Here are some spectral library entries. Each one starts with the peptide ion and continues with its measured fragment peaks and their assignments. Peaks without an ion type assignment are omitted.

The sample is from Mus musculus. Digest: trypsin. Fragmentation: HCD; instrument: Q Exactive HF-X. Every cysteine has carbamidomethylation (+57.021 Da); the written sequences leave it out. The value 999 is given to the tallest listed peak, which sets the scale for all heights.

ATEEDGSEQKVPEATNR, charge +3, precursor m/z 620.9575
-----
101.072=88 [imm(Q)]
102.056=100 [imm(E)]
145.097=245 [a2+]
155.082=134 [b2-H2O+]
173.093=233 [b2+]
175.119=40 [y1+]
203.103=54 [internal TE-CO]
227.102=25 [internal PE]
231.097=78 [internal TE]
241.082=46 [internal EE-H2O]
257.160=39 [internal QK]
259.093=51 [internal EE]
284.125=123 [b3-H2O+]
302.136=22 [b3+]
344.175=261 [y6++]
390.213=25 [y3+]
431.177=26 [b4+]
461.247=112 [y4+]
590.290=87 [y5+]
614.950=30 [precursor-H2O+++]
658.336=139 [y12++]
687.343=999 [y6+]
715.847=210 [y13++]
771.361=74 [y14-H2O++]
780.369=235 [y14++]
786.414=128 [y7+]
835.888=83 [y15-H2O++]
844.891=360 [y15++]
895.410=45 [y16++]
914.502=46 [y8+]
929.342=29 [b9-H2O+]
947.360=31 [b9+]
1174.528=31 [b11+]
-----
P(correct): 99%

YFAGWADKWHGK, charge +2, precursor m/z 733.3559
-----
110.072=186 [imm(H)]
120.081=275 [imm(F)]
129.103=260 [y1-H2O+]
130.086=104 [y1-NH3+]
136.076=587 [imm(Y)]
147.113=245 [y1+]
159.092=110 [imm(W)]
186.124=50 [y2-H2O+]
187.108=78 [y2-NH3+]
204.135=342 [y2+]
283.144=999 [a2+]
311.139=619 [b2+]
315.146=55 [internal AGW]
341.193=262 [y3+]
382.175=121 [b3+]
439.195=100 [b4+]
514.256=76 [y8++]
527.276=179 [y4+]
542.772=216 [y9++]
578.289=550 [y10++]
597.282=127 [a5+]
625.282=60 [b5+]
651.823=253 [y11++]
655.369=202 [y5+]
724.349=232 [precursor-H2O++]
770.394=175 [y6+]
841.432=371 [y7+]
1010.476=45 [y8-NH3+]
1027.505=166 [y8+]
1084.534=327 [y9+]
1125.509=67 [b9+]
1155.572=441 [y10+]
1262.577=76 [b10+]
-----
P(correct): 99%

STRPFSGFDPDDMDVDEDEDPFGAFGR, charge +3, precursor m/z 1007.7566
-----
104.054=44 [imm(M)]
120.081=79 [imm(F)]
158.093=29 [y1-NH3+]
175.120=94 [y1+]
185.092=29 [internal DP-CO]
187.108=30 [internal DV-CO]
213.087=42 [internal DP]
215.102=36 [internal DV]
217.134=70 [internal PF-CO]
232.141=234 [y2+]
245.078=89 [internal DE]
245.130=41 [internal PF]
247.075=40 [internal DM]
302.151=29 [internal PFG]
328.115=186 [internal DPD]
345.189=224 [b3+]
360.105=68 [internal DED]
376.198=165 [y7++]
379.209=355 [y3+]
443.142=53 [internal DPDD]
450.248=75 [y4+]
507.268=250 [y5+]
574.184=333 [internal PDDMD]
589.311=116 [b5+]
651.274=53 [internal PFSGFD]
654.340=100 [y6+]
661.788=67 [b12++]
676.347=50 [b6+]
727.306=68 [b13++]
733.362=59 [b7+]
751.389=999 [y7+]
776.317=44 [b14-NH3++]
784.816=131 [b14++]
834.360=80 [b15++]
852.437=32 [a8+]
866.418=248 [y8+]
880.435=212 [b8+]
995.460=961 [b9+]
1110.489=272 [y10+]
1207.529=68 [b11+]
1239.530=189 [y11+]
1322.562=126 [b12+]
1336.535=50 [y12-H2O+]
1354.554=384 [y12+]
1453.611=145 [b13+]
1568.641=150 [b14+]
1667.699=45 [b15+]
-----
P(correct): 99%

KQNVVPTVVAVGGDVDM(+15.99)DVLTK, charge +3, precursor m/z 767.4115
-----
101.071=115 [imm(Q)]
129.103=303 [y1-H2O+]
130.086=102 [y1-NH3+]
147.113=271 [y1+]
214.119=124 [internal VGG]
248.161=226 [y2+]
298.178=95 [internal VPT]
329.146=108 [internal VGGD]
342.177=113 [internal QNV]
361.245=253 [y3+]
424.753=595 [b8-H2O++]
433.759=314 [b8++]
460.319=104 [y4+]
468.283=149 [internal PTVVA]
470.272=236 [b4+]
483.293=626 [b9++]
518.812=361 [b10++]
567.349=145 [internal PTVVAV]
632.807=108 [y12++]
722.377=135 [y6+]
749.433=208 [b7-H2O+]
837.401=324 [y7+]
866.510=999 [b8+]
936.465=163 [y8+]
965.585=256 [b9+]
1036.620=526 [b10+]
1044.522=140 [y10-CH4SO+]
1051.502=150 [y9+]
1101.543=301 [y11-CH4SO+]
1108.521=403 [y10+]
1165.544=984 [y11+]
1264.611=248 [y12+]
1335.646=135 [y13+]
-----
P(correct): 99%

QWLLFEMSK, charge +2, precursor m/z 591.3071
-----
101.071=201 [a1+]
102.056=135 [imm(E)]
104.054=162 [imm(M)]
120.081=603 [imm(F)]
129.103=360 [y1-H2O+]
130.087=157 [y1-NH3+]
147.113=389 [y1+]
159.093=164 [imm(W)]
199.181=193 [internal LL-CO]
216.136=92 [y2-H2O+]
227.176=109 [internal LL]
233.096=98 [internal EM-CO]
233.165=81 [internal LF-CO]
234.145=461 [y2+]
261.090=75 [internal EM]
261.160=103 [internal LF]
277.119=117 [internal FE]
287.151=451 [a2+]
297.135=304 [b2-H2O+]
298.120=216 [b2-NH3+]
315.146=147 [b2+]
365.186=402 [y3+]
390.203=122 [internal LFE]
410.222=179 [b3-H2O+]
411.203=465 [b3-NH3+]
428.234=96 [b3+]
494.227=325 [y4+]
523.308=102 [b4-H2O+]
524.293=79 [b4-NH3+]
582.300=919 [precursor-H2O++]
641.297=999 [y5+]
670.375=140 [b5-H2O+]
754.384=782 [y6+]
799.413=252 [b6-H2O+]
867.464=604 [y7+]
930.456=100 [b7-H2O+]
-----
P(correct): 99%

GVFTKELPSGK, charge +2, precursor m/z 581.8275
-----
102.056=67 [imm(E)]
120.081=273 [imm(F)]
129.103=999 [a2+]
130.087=159 [y1-NH3+]
147.113=367 [y1+]
157.097=89 [b2+]
204.134=66 [y2+]
291.166=29 [y3+]
304.166=60 [b3+]
370.210=27 [y4-H2O+]
379.725=25 [y7++]
388.220=218 [y4+]
405.215=37 [b4+]
430.250=54 [y8++]
494.777=33 [y9-H2O++]
501.304=54 [y5+]
503.783=258 [y9++]
572.826=63 [precursor-H2O++]
573.318=35 [precursor-NH3++]
630.346=103 [y6+]
662.350=37 [b6+]
758.443=127 [y7+]
775.440=53 [b7+]
859.489=143 [y8+]
1006.558=111 [y9+]
-----
P(correct): 99%